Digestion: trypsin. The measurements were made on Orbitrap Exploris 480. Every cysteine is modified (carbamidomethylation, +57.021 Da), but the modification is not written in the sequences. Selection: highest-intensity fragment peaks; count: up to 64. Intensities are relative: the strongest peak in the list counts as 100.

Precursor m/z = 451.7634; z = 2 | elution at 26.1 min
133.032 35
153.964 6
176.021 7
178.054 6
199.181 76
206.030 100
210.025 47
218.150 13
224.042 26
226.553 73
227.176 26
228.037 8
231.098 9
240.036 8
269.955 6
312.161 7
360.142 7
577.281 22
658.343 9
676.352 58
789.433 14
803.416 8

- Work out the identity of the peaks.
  {"a2": 199.181, "y2": 218.150, "b2": 227.176, "int. TEE": 360.142, "y5": 577.281, "y6-H2O": 658.343, "y6": 676.352, "y7": 789.433}

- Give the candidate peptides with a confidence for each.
  LIVTEEAK (confidence 99%)

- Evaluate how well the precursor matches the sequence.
  m/z (calc) = 451.7633; error = +0.2 ppm.

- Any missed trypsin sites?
  None were missed.